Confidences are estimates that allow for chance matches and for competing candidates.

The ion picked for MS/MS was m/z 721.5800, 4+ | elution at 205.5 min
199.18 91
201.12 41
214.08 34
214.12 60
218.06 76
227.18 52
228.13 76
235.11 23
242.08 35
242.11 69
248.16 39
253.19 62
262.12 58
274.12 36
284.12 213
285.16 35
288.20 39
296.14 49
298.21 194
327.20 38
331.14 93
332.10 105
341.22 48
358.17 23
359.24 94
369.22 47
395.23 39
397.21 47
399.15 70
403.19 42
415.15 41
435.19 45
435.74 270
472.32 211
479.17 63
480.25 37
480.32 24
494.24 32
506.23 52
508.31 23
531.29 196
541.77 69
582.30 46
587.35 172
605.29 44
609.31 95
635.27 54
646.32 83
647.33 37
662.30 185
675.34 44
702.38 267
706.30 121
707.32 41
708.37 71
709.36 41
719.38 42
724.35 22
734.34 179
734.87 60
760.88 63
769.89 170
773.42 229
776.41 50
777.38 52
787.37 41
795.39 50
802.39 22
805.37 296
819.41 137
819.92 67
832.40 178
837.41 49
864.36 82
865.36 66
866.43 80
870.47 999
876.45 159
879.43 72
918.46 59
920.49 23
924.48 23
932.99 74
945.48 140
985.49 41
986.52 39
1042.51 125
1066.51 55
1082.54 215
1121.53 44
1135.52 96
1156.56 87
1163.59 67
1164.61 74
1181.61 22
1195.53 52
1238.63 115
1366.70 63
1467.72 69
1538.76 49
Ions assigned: 288.20: y2 +LR | 359.24: y3 +A | 472.32: y4 +L | 587.35: y5 +D | 702.38: y6 +D | 773.42: y7 +A | 870.47: y8 +P | 435.74: y8(2+) | 985.49: y9 +D | 1042.51: y10 +G | 1156.56: y11 +N | 605.29: b6 | 734.34: b7 +E | 805.37: b8 +A | 918.46: b9 +L | 1135.52: b11 +C(cam)G | 787.37: b8-18 | 777.38: a8 | 284.12: int(DPA) | 298.21: int(LAL) | 331.14: int(LC(cam)G) | 399.15: int(DPAD) | 435.19: int(PSSY) | 506.23: int(PSSYA)
Best match: VPSSYAEALC(cam)GLC(cam)GN(deam)FNGDPADDLALR - 65%; VPSSYAEALC(cam)GLC(cam)GNFN(deam)GDPADDLALR - 20%; VPSSYAEALC(cam)GLC(cam)GNFNGDPADDLALR selected as M+1 - 10%
Taxon: Homo sapiens

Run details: This sample is of Homo sapiens origin. The sample was digested using trypsin. MS/MS fragmentation: HCD.